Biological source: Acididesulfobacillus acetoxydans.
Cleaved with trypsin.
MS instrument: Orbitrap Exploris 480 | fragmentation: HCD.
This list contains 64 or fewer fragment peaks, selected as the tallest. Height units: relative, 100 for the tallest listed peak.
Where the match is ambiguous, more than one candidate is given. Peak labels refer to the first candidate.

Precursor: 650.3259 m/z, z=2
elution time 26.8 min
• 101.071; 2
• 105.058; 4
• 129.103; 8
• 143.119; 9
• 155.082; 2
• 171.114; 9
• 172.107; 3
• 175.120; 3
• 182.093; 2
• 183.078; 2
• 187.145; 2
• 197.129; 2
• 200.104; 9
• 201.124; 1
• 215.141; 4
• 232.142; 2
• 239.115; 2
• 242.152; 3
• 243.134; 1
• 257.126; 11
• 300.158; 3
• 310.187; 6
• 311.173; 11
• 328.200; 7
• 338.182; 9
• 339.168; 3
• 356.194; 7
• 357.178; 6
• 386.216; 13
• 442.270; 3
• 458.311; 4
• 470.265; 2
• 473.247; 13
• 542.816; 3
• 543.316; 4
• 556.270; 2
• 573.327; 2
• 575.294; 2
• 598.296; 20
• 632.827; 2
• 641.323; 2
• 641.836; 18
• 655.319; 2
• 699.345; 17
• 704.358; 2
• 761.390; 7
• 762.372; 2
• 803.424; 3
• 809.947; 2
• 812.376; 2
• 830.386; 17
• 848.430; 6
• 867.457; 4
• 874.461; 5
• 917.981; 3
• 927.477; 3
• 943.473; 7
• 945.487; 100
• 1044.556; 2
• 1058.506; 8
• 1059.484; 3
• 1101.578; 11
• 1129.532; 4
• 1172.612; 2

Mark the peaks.
143.119 -> a2+, 171.114 -> b2+, 175.120 -> y1+, 232.142 -> y2+, 242.152 -> b3+, 300.158 -> int LAD, 339.168 -> b4-H2O+, 357.178 -> b4+, 386.216 -> y4+, 442.270 -> a5+, 470.265 -> b5+, 556.270 -> y11-H2O++, 598.296 -> y6+, 641.323 -> prec-H2O++, 699.345 -> y7+, 812.376 -> y8-H2O+, 830.386 -> y8+, 943.473 -> y9+, 1058.506 -> y10+, 1129.532 -> y11+

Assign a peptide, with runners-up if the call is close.
GLADLMTPDGPGR (99%)

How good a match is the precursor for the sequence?
The error is +6.4 ppm, given a calculated m/z of 650.3217.

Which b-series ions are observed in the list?
b2, b3, b4 and b5.